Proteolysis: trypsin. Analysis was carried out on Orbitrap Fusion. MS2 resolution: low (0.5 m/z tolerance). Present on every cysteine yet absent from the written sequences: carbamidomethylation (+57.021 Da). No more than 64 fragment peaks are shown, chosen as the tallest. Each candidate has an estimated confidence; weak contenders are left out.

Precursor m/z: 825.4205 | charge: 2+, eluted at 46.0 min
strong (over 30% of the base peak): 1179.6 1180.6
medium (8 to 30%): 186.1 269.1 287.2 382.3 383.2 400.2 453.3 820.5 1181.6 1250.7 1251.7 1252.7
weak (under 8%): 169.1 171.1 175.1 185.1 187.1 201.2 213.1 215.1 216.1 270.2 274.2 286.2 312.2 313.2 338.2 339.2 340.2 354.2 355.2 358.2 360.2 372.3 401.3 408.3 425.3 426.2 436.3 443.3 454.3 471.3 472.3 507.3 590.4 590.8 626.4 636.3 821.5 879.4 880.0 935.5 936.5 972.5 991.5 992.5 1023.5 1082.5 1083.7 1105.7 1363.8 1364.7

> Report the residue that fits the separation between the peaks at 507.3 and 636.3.
The difference is 129.0, which corresponds to glutamate (E), residue mass 129.0.

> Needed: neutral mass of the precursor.
The m/z less the proton mass (1.00728), all multiplied by 2, is 1648.826 Da.

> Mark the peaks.
b(2)-NH3 169.1 | y(1) 175.1 | b(2) 186.1 | b(3)-H2O 269.1 | b(3) 287.2 | a(4) 372.3 | b(4)-H2O 382.3 | b(4) 400.2 | b(4) 13C 401.3 | y(3) 436.3 | a(5) 443.3 | b(5)-H2O 453.3 | b(5) 471.3 | y(4) 507.3 | y(10) 2+ 590.4 | y(5) 636.3 | y(7) 820.5 | y(7) 13C 821.5 | y(8) 935.5 | y(9) 1082.5 | y(10) 1179.6 | y(11) 1250.7 | y(11) 13C 1251.7 | y(12) 1363.8

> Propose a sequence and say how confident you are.
ANTLAPFDALEAFNR
Confidence in the match: 0.99

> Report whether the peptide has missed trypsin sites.
None were missed.

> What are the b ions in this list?
b2, b3, b4 and b5.

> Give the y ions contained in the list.
y1, y3, y4, y5, y7, y8, y9, y10, y11 and y12.